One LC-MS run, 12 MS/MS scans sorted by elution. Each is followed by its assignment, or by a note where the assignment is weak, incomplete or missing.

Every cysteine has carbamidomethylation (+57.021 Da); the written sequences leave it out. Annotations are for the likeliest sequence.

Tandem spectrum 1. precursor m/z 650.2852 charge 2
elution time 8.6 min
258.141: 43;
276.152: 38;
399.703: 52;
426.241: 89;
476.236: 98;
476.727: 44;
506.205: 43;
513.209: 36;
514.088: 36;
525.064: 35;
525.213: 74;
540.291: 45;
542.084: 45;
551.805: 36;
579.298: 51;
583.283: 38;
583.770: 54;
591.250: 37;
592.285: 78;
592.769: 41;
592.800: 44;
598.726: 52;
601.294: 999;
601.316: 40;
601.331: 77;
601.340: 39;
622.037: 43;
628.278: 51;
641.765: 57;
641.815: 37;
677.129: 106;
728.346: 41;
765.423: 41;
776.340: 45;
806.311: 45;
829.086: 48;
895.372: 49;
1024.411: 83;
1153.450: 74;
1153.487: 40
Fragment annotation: prec-H3PO4++ (601.294), y4+ (476.236), b4-H3PO4+ (426.241), b9+ (1024.411), b10+ (1153.450), prec-NH3++ (641.765), b8+ (895.372), b5-H3PO4+ (540.291), b7-H2O+ (806.311), y7+ (776.340), b4-H2O+ (506.205), y2-H2O+ (258.141), y2+ (276.152), y5+ (591.250)
Hits: {"LRSS(+79.97)NADAEEK": 0.65, "LRS(+79.97)SNADAEEK": 0.35}

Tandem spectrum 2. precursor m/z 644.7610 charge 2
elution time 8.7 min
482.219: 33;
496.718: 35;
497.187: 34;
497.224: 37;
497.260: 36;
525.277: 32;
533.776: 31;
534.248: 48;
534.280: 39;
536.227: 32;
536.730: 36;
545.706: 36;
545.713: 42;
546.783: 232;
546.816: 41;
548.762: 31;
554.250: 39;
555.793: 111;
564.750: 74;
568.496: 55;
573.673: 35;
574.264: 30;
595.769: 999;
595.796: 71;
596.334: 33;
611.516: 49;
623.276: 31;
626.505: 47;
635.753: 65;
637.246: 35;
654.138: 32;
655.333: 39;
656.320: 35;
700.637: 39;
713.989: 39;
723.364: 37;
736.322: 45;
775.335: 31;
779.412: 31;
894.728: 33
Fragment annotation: prec-H3PO4++ (595.769), prec-H2O++ (635.753), y8-H3PO4++ 13C (497.224), y8++ (545.706), y8-H3PO4++ (496.718), b4+ (536.227)
Hits: {"TPRT(+79.97)PAS(+79.97)QDR": 0.35, "T(+79.97)PRTPAS(+79.97)QDR": 0.20}

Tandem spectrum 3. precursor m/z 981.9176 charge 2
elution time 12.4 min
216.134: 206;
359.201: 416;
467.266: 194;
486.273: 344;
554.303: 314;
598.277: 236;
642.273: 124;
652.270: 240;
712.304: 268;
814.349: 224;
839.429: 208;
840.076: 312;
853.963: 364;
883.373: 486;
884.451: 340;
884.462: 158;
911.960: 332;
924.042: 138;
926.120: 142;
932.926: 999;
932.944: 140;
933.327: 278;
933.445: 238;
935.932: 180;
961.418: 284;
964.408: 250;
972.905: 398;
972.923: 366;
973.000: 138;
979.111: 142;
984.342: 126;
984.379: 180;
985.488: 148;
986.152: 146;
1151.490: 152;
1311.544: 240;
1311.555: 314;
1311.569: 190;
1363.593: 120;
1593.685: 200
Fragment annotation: prec-H3PO4++ (932.926), prec-H2O++ (972.905), b6-H3PO4+ (554.303), y12+ (1311.555), y6+ (712.304), b6+ (652.270), b16-H3PO4+ (1593.685), b5-H3PO4+ (467.266)
Hits: {"T(+79.97)PASKSPSEGQTATTS(+79.97)PR": 0.25, "T(+79.97)PASKSPSEGQTATT(+79.97)SPR": 0.10}

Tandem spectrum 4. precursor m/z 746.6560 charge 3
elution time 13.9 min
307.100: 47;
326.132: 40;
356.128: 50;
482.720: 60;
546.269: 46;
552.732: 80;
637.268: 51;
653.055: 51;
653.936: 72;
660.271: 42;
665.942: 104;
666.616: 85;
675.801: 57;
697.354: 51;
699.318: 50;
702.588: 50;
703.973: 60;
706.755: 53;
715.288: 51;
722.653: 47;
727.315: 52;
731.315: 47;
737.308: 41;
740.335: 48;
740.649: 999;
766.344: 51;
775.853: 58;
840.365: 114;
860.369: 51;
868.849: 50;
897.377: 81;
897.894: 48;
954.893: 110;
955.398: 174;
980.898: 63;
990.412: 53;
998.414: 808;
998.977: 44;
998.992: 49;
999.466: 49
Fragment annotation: prec-H2O+++ (740.649), y17++ (998.414), y16++ 13C (955.398), y16++ (954.893), y17+++ (665.942), y15++ (897.377), y13-H2O++ (766.344), y12-NH3++ (731.315), y9++ (546.269)
Hits: {"EISDDEAEEEKGEKEEEDK": 0.60}

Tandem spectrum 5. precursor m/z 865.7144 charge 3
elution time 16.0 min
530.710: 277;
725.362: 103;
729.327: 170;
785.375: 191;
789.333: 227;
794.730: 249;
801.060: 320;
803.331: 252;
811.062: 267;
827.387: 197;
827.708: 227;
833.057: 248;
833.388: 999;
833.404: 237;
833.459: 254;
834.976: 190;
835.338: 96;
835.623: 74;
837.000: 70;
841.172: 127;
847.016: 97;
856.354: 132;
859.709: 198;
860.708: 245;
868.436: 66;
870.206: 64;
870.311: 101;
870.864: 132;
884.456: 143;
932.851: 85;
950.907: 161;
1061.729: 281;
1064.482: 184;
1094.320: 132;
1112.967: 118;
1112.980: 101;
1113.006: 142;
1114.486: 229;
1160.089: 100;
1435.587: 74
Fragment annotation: b15-H2O++ (803.331), prec-H3PO4+++ (833.057), prec-H2O+++ (859.709), b7+ (785.375), y14++ (729.327), b8+ (884.456), y16++ (856.354), b13+ (1435.587)
Hits: {"NEKPTQSVSS(+79.97)PEATSGSTGS(+79.97)VEKK": 0.15, "NEKPTQSVSS(+79.97)PEATSGS(+79.97)TGSVEKK": 0.10, "NEKPTQSVSS(+79.97)PEATS(+79.97)GSTGSVEKK": 0.10, "NEKPTQSVSS(+79.97)PEATSGST(+79.97)GSVEKK": 0.05}

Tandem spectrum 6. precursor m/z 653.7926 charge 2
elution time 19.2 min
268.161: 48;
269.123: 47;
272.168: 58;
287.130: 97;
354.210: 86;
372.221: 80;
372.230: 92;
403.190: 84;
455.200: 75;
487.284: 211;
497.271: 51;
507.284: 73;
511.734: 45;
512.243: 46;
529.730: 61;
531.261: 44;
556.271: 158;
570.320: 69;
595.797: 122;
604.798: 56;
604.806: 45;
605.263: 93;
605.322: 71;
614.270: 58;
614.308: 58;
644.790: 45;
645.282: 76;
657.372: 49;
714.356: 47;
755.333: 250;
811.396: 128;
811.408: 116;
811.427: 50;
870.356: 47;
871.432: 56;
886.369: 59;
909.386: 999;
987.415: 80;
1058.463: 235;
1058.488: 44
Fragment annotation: y6+ (755.333), y9+ (1058.463), y4+ (487.284), b4-H2O+ (403.190), y3-H2O+ (372.221), y8+ (987.415), prec-NH3++ (645.282), y5-H3PO4+ (570.320), y9++ (529.730), y7+ (886.369), prec-H3PO4++ (604.806), prec-H2O++ (644.790), y10-H3PO4++ (531.261)
Hits: {"FTATMST(+79.97)PDKK": 0.90, "FTATMS(+79.97)TPDKK": 0.05}

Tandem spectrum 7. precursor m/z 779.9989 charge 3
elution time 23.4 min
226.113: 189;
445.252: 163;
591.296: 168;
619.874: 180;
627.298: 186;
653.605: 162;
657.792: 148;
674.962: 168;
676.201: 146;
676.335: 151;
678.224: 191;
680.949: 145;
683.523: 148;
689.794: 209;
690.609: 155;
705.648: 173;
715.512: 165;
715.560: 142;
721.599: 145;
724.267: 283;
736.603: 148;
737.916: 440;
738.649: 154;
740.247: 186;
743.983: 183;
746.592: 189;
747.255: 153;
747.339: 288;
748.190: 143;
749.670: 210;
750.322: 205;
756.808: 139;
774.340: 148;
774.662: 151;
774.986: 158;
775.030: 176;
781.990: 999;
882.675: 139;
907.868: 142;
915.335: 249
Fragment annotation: prec-H3PO4+++ (747.339)
Hits: {"RSSLPLDHGS(+79.97)PAQENPES(+79.97)EK": 0.25, "RSS(+79.97)LPLDHGS(+79.97)PAQENPESEK": 0.15, "RS(+79.97)SLPLDHGS(+79.97)PAQENPESEK": 0.15}

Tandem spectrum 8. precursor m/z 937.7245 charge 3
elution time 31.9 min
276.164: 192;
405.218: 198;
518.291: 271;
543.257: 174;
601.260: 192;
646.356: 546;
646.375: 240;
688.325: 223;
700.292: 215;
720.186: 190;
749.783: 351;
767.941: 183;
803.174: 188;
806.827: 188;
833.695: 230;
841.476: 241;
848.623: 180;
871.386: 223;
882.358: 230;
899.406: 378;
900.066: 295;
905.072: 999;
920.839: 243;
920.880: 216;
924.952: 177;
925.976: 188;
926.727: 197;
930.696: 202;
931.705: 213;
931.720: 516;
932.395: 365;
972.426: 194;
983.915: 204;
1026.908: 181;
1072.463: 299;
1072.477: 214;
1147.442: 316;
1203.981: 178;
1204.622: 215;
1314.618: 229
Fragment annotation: prec-H3PO4+++ (905.072), y6+ (646.356), prec-H2O+++ (931.720), b21++ (1147.442), y10+ (1072.463), y4+ (518.291), y16++ (920.839), b12+ (1314.618), b6+ (688.325), b16++ (920.880), y13-H3PO4++ (700.292), y2+ (276.164), b11++ (601.260), b22++ (1203.981)
Hits: {"SDISERPSVDDIES(+79.97)ETGS(+79.97)TGALETR": 0.50, "SDISERPSVDDIES(+79.97)ETGST(+79.97)GALETR": 0.15, "SDISERPSVDDIES(+79.97)ET(+79.97)GSTGALETR": 0.10}

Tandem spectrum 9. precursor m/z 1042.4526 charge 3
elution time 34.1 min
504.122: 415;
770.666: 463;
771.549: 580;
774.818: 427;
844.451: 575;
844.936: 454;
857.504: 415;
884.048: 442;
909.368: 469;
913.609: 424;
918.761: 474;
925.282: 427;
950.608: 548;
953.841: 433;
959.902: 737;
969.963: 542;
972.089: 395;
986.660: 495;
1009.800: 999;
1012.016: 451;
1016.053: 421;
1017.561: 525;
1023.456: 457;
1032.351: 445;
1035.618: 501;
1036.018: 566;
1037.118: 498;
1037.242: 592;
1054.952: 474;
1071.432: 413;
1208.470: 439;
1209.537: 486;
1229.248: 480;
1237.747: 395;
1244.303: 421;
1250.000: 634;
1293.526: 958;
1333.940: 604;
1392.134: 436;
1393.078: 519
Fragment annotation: prec-H3PO4+++ (1009.800), y17++ (959.902), y10-H3PO4+ (1209.537), y16++ (909.368)
Hits: {"TLEVVS(+79.97)PSQSVTGSAGHTPYYQS(+79.97)PTDEK": 0.45, "TLEVVSPS(+79.97)QSVTGSAGHTPYYQS(+79.97)PTDEK": 0.05}

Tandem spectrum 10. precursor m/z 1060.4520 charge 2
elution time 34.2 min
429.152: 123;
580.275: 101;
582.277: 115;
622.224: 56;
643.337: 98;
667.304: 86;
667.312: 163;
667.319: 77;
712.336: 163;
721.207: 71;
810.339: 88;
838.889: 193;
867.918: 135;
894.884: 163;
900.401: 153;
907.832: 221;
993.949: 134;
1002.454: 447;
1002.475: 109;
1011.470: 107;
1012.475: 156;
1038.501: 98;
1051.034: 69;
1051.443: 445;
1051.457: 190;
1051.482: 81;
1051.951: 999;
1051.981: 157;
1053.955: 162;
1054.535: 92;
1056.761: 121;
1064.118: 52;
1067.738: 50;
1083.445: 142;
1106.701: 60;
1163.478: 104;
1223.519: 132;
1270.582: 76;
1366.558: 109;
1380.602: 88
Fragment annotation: prec-NH3++ (1051.951), prec-H2O++ (1051.443), b16-H2O++ (907.832), y9+ (1083.445), b11+ (1223.519), y11+ (1366.558), prec-H3PO4++ (1011.470), b5+ (580.275), y5+ (643.337), y6+ (810.339), b6+ (667.304)
Hits: {"EAEHLSSPWGESS(+79.97)PEELR": 0.85}

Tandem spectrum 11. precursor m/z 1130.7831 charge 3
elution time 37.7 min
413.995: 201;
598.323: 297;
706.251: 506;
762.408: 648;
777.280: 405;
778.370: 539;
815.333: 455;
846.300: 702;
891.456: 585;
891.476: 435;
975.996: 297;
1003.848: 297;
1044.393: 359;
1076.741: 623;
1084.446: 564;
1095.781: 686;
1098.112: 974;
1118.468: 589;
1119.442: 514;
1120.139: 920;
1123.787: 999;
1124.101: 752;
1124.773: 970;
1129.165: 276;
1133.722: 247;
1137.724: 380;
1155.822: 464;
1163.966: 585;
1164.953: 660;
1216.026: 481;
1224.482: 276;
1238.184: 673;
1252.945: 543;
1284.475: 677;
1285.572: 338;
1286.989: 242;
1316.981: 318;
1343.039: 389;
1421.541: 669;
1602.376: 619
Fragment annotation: prec-H3PO4+++ (1098.112), prec-H2O+++ (1124.773), b9-H2O+ (846.300), y14++ (778.370), b7+ (706.251), b8+ (777.280), y24++ (1343.039), y5+ (598.323)
Hits: {"DGSTEDTASS(+79.97)LCGEEDTEDEELEAAASHLNK": 0.20, "DGSTEDTASSLCGEEDT(+79.97)EDEELEAAASHLNK": 0.15, "DGSTEDTASSLCGEEDTEDEELEAAAS(+79.97)HLNK": 0.15, "DGSTEDTAS(+79.97)SLCGEEDTEDEELEAAASHLNK": 0.10}

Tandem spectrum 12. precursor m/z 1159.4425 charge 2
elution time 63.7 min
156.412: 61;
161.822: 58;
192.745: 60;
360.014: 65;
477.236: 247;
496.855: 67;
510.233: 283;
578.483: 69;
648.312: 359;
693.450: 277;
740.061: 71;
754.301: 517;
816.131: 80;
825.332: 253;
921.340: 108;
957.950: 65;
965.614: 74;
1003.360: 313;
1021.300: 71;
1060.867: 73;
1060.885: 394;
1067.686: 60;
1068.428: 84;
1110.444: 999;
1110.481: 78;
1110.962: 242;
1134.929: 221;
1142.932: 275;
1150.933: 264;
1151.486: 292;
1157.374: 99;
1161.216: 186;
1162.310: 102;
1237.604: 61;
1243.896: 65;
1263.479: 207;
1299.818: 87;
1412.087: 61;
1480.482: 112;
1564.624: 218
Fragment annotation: prec-H3PO4++ (1110.444), y6+ (754.301), y4+ (510.233), prec-NH3++ (1150.933), y7+ (825.332), b4+ (477.236), b10+ (1263.479), y15++ (921.340)
Hits: {"VVDYSQFQES(+79.97)DDADEDYGR": 0.85}

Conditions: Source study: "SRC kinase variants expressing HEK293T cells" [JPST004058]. Species: Homo sapiens. Sample details: strain: HEK293T; material: cell lysate; extract: TiO2 phosphopeptide enrichment; genotype: GFP only (control). Protease used: trypsin.